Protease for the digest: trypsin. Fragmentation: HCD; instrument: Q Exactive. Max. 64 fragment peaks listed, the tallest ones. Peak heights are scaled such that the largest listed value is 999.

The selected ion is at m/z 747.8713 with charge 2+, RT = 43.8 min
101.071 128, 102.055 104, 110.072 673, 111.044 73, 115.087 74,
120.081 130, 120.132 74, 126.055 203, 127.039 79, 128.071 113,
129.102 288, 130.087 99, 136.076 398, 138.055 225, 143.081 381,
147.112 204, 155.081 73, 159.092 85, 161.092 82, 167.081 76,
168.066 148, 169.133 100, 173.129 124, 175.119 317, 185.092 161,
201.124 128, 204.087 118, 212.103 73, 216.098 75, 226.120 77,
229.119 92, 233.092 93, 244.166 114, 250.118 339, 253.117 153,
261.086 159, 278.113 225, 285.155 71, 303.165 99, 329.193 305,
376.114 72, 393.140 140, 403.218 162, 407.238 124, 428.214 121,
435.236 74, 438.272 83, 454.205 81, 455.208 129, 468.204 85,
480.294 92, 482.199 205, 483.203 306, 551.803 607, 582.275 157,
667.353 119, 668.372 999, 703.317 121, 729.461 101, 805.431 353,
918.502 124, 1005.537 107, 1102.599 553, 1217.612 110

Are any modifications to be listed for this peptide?
Modifications to report: none.

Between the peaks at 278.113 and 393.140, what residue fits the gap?
Taking the difference yields 115.027, in agreement with aspartate (D), residue mass 115.027.

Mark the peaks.
m/z 175.119: y1
m/z 329.193: y3
m/z 668.372: y6
m/z 805.431: y7
m/z 403.218: y7^2
m/z 1005.537: y9
m/z 1102.599: y10
m/z 551.803: y10^2
m/z 278.113: b2
m/z 393.140: b3
m/z 261.086: b2-NH3
m/z 376.114: b3-NH3
m/z 454.205: b8-NH3^2
m/z 250.118: a2
m/z 155.081: int GP
m/z 167.081: int PS-H2O
m/z 173.129: int SL-CO
m/z 185.092: int PS
m/z 201.124: int SL
m/z 435.236: int PSLH
m/z 102.055: Imm-E
m/z 110.072: Imm-H
m/z 136.076: Imm-Y

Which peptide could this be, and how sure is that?
NYDPSLHPLEGPR
Reliability: 0.99

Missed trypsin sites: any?
No.